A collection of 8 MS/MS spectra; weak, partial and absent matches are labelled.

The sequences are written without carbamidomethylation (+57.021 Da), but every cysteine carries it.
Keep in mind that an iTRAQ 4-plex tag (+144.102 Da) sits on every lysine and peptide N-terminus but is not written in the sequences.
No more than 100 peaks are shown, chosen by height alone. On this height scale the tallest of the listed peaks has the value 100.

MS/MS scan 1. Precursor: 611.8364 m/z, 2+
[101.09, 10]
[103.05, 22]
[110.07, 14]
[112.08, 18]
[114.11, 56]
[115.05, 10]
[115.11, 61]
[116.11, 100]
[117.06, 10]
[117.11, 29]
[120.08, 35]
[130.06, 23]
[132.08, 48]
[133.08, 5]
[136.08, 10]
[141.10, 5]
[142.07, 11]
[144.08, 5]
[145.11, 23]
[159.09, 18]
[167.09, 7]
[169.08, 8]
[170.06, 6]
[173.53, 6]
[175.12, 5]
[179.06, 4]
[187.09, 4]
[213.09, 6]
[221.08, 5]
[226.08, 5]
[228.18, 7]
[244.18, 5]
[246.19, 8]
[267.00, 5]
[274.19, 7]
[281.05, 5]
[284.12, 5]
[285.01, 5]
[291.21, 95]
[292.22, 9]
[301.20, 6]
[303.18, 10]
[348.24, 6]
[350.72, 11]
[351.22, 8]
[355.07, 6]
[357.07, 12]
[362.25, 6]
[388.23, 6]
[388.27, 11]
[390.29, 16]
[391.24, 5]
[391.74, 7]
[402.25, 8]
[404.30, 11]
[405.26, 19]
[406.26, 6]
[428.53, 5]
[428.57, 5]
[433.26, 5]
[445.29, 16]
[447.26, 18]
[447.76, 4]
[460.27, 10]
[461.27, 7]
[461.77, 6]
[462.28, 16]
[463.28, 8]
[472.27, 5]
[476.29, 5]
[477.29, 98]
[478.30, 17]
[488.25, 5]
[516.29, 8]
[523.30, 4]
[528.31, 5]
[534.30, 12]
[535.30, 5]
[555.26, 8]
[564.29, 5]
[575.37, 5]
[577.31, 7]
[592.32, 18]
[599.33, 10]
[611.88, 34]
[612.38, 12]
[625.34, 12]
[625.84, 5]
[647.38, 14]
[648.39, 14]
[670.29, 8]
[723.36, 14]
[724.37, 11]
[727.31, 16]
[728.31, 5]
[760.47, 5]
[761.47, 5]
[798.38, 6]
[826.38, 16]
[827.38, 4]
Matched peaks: 116.11 tag reporter, 477.29 y2, 291.21 y1, 115.11 tag reporter, 114.11 tag reporter, 120.08 Imm-F, 117.11 tag reporter, 145.11 whole tag, 159.09 Imm-W, 592.32 y3, 478.30 y2 M+1, 534.30 b3, 460.27 y2-NH3, 292.22 y1 M+1, 516.29 b3-H2O, 274.19 y1-NH3, 461.27 y2-NH3 M+1, 535.30 b3 M+1
Putative peptide: ELFPDWK
Confidence: very low
Other possibilities: none found
Measured neutral mass: 1221.658 Da

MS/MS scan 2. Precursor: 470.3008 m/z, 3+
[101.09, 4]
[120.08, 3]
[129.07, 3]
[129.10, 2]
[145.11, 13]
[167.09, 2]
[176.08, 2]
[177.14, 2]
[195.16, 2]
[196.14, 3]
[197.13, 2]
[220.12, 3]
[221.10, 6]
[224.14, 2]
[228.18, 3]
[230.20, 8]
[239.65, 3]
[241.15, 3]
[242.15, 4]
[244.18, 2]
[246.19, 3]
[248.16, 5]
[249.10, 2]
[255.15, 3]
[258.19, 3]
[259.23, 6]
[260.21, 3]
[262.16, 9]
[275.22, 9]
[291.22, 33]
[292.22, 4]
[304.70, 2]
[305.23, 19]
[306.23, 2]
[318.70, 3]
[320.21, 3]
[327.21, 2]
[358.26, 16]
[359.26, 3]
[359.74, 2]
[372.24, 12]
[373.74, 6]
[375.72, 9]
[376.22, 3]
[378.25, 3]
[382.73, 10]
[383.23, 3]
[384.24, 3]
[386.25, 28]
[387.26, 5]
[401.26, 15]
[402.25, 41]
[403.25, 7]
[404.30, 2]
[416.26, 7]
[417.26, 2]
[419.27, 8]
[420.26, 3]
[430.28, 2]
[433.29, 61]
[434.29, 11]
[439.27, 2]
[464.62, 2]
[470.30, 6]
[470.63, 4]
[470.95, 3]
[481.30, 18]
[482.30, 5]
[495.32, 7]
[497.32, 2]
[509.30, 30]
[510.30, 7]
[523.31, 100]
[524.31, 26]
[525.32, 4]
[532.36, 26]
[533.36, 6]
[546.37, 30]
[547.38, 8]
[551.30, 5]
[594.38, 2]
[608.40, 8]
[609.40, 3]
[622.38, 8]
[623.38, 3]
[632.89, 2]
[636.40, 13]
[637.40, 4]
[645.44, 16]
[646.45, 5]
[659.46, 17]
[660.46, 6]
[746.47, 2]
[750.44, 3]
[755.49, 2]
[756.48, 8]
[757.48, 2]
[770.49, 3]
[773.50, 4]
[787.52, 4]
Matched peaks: 402.25 y2-NH3, 291.22 y1, 532.36 y3, 645.44 y4, 401.26 y2-H2O, 145.11 whole tag, 382.73 b4(2+), 419.27 y2, 403.25 y2-NH3 M+1, 533.36 y3 M+1, 470.30 p(3+), 646.45 y4 M+1, 470.63 p(3+) M+1, 292.22 y1 M+1, 383.23 b4(2+) M+1, 464.62 p-NH3(3+), 439.27 b5(2+)
Putative peptide: KPSYILQK
Confidence: moderate
Other possibilities: none found
Measured neutral mass: 1407.881 Da

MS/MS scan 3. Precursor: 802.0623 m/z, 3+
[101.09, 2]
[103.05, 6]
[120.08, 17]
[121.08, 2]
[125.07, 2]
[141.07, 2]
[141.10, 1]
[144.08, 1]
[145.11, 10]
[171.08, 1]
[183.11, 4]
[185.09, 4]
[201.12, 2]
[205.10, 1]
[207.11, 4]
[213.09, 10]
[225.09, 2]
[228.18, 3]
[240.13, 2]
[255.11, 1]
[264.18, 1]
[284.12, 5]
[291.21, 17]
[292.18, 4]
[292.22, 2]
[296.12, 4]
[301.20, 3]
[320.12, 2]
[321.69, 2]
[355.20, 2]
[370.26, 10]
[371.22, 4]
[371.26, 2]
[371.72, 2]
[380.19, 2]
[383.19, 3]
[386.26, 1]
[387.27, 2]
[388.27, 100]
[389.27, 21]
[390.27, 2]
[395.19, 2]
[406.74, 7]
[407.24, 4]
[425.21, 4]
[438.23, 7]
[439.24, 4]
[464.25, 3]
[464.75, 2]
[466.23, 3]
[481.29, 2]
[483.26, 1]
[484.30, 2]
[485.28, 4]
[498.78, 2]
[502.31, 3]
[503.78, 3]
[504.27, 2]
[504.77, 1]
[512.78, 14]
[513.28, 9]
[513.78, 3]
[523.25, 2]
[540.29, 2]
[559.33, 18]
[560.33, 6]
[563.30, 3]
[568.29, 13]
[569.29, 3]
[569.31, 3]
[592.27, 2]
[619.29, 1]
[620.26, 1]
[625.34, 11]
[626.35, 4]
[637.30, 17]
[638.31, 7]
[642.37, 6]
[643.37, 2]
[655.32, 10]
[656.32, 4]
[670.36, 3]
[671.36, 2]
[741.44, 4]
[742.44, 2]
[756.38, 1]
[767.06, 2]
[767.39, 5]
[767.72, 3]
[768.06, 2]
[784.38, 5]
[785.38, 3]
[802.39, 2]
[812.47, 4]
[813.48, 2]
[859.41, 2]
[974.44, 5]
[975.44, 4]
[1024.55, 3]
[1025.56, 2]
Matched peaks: no ion series assigned
Putative peptide: none found
Measured neutral mass: 2403.165 Da

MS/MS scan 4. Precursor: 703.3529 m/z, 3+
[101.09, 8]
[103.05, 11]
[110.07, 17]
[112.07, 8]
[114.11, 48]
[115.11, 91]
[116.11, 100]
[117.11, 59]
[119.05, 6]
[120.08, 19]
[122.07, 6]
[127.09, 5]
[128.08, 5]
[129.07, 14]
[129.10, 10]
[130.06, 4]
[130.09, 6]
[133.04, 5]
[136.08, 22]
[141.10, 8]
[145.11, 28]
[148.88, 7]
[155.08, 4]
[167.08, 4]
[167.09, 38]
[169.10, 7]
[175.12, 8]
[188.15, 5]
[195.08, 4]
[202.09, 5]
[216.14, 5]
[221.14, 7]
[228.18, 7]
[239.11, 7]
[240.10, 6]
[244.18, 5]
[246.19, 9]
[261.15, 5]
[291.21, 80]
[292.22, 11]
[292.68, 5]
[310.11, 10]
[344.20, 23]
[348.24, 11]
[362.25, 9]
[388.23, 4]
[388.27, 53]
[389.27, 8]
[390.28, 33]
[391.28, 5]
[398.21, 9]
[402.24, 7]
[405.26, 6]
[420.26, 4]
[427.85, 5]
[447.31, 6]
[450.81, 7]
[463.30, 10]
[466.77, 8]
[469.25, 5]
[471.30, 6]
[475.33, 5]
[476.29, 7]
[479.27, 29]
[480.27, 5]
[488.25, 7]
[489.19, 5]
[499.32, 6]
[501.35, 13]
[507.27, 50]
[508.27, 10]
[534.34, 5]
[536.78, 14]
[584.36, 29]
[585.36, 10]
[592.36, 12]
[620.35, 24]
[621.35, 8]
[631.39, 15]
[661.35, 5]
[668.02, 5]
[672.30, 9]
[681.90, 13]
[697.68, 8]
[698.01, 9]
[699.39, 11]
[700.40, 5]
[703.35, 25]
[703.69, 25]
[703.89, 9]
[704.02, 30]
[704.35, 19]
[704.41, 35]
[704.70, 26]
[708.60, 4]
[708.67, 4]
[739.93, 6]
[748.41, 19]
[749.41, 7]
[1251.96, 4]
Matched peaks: no ion series assigned
Putative peptide: unknown
Measured neutral mass: 2107.037 Da

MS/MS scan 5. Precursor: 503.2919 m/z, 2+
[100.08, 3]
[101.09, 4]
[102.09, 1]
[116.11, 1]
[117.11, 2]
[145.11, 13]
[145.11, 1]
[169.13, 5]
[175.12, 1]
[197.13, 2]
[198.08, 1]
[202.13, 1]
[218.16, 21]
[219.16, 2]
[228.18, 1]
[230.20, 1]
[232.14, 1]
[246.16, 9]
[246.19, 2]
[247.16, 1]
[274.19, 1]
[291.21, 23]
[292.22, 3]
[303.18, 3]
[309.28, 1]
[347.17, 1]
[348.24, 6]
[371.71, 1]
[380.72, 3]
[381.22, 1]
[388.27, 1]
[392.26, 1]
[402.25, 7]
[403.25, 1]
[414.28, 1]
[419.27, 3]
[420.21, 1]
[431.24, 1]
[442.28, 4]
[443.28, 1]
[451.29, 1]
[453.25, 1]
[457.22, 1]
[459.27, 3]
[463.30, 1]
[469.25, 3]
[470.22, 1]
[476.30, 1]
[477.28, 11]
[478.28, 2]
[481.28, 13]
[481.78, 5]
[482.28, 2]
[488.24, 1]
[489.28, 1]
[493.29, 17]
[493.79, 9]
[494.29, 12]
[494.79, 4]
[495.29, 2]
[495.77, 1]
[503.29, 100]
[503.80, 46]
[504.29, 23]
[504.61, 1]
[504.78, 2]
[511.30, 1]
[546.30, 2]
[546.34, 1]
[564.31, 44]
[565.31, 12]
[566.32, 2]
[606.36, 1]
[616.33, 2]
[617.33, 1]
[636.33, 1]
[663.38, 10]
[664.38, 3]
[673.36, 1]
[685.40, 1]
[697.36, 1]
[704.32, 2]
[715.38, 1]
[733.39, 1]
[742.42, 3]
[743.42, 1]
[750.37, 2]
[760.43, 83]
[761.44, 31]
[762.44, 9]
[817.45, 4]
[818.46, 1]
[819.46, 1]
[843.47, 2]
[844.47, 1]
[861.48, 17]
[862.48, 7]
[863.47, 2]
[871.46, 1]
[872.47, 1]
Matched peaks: no ion series assigned
Putative peptide: unassigned
Measured neutral mass: 1004.569 Da

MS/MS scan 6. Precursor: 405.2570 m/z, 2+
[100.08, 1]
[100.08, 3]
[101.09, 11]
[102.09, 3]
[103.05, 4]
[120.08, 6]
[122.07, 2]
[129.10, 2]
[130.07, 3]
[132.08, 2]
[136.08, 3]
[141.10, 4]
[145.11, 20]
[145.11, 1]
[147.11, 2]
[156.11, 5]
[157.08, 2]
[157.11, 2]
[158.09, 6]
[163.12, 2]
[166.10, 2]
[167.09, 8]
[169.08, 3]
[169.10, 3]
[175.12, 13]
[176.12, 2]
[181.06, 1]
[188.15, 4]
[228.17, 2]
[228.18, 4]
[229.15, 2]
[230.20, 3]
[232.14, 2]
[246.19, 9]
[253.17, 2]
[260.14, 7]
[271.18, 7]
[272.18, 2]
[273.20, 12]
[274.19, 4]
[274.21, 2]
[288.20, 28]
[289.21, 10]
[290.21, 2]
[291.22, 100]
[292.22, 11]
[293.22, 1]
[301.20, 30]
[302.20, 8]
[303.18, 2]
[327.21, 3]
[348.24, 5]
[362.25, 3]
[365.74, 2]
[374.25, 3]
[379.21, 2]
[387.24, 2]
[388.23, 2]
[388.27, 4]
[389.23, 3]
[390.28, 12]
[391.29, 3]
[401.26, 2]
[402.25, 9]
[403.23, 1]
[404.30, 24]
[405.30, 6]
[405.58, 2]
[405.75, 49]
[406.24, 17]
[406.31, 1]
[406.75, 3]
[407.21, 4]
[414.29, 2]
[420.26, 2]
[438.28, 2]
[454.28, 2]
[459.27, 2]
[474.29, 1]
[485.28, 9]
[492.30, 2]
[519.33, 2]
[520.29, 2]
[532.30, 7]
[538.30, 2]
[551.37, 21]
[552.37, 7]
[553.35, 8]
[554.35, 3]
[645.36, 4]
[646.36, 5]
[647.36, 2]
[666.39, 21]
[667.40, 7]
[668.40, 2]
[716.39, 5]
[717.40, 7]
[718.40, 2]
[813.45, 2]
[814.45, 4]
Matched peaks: no ion series assigned
Putative peptide: none found
Measured neutral mass: 808.499 Da

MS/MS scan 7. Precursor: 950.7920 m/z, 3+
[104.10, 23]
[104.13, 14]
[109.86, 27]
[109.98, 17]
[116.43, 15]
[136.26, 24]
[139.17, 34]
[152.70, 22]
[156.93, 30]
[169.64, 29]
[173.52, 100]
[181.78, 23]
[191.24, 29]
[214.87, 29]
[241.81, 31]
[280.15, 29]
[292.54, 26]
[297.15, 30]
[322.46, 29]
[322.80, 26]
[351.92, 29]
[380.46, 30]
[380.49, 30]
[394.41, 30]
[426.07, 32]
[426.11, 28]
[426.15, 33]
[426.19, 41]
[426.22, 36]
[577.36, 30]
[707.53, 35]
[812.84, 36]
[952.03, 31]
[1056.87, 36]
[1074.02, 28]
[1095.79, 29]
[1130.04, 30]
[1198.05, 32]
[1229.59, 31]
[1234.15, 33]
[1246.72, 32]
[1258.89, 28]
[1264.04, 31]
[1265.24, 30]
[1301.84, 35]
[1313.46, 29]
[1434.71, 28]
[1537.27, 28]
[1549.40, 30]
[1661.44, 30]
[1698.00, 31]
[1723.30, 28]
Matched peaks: no ion series assigned
Putative peptide: unknown
Measured neutral mass: 2849.354 Da

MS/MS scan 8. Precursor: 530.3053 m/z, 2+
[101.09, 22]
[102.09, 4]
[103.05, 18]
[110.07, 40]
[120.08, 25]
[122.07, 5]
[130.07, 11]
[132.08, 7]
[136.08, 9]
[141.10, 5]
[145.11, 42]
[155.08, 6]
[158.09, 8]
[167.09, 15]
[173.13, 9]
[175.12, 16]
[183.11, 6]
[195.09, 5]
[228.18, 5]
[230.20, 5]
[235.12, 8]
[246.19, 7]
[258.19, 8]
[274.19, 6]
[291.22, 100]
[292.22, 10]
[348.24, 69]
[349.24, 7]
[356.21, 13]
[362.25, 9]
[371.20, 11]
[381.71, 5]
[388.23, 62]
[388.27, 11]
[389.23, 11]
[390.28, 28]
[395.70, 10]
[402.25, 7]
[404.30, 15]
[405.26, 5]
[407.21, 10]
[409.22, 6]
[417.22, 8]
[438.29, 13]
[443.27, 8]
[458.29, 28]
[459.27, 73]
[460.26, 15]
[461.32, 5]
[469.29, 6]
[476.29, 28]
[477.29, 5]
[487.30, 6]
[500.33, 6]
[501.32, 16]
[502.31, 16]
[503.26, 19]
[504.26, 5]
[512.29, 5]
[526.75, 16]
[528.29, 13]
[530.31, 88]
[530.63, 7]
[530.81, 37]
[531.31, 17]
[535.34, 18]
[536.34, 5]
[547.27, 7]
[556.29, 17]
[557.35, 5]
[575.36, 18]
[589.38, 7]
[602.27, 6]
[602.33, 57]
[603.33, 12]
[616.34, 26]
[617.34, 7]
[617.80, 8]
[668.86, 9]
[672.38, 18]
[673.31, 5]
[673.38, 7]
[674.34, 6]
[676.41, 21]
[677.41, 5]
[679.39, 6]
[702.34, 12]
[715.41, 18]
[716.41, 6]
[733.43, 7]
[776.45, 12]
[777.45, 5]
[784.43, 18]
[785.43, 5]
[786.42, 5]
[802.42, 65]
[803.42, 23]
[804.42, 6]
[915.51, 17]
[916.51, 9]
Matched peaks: 530.31 p(2+), 802.42 y6, 388.23 y3, 145.11 whole tag, 530.81 p(2+) M+1, 616.34 y5, 803.42 y6 M+1, 503.26 y4, 672.38 b4, 531.31 p(2+) M+2, 175.12 y1, 389.23 y3 M+1, 371.20 y3-NH3, 158.09 y1-NH3, 258.19 b1, 617.34 y5 M+1, 673.38 b4 M+1, 274.19 y2, 804.42 y6 M+2, 557.35 b3, 230.20 a1, 504.26 y4 M+1, 786.42 b5
Putative peptide: IWLDNVR
Confidence: high
Other possibilities: none found
Molecular formula: C46[13C]3H78N13[15N]O12; Monoisotopic mass: 1058.5995 Da; Matched intensity: 31%; Measured neutral mass: 1058.596 Da

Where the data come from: The biological material was derived from Homo sapiens. Pooled tissue disrupted in liquid nitrogen, lysed in 0.5% SDS/100 mM TEAB, BCA assay; serum pooled and depleted with MARS-14 column; iTRAQ labelling; LC-MS/MS on LTQ Orbitrap. The digesting enzyme was trypsin. Fragmentation by HCD; spectra measured on LTQ Orbitrap.